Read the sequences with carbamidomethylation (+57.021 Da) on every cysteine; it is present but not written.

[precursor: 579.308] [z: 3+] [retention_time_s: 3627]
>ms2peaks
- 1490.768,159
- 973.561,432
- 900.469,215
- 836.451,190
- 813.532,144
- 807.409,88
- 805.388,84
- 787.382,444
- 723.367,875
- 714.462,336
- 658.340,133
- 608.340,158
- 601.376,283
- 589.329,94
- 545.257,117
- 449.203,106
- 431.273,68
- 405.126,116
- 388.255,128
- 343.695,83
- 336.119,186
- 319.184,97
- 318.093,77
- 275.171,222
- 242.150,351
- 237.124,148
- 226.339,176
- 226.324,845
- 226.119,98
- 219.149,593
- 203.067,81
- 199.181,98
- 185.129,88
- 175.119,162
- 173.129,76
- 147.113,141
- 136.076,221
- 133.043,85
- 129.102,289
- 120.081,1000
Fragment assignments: 147.11 y1+ +K, 275.17 y2+ +Q, 388.26 y3+ +I, 608.34 y5+ +GY, 723.37 y6+ +N[Deamidated], 836.45 y7+ +I, 545.26 b5+, 658.34 b6+ +L, 787.38 b7+ +E, 900.47 b8+ +L, 129.10 y1-H2O+, 336.12 int(N[Deamidated]GY), 449.20 int(IN[Deamidated]GY), 136.08 immonium Y
Interpretation: SKEEALELIN[Deamidated]GYIQK
Chance of being right: 0.99
Chemical formula: C77H126N18O27
Calculated monoisotopic mass: 1734.9040 Da
Intensity explained: 37%
Cleavages seen: 9 of 14
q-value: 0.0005
Measured neutral mass: 1734.902 Da

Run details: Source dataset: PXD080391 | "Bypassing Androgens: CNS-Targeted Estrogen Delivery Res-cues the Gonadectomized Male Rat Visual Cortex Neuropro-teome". Source organism: Rattus norvegicus. The sample: strain: Brown Norway; material: visual cortex. Protease for the digest: trypsin. Instrument: Orbitrap Exploris 480.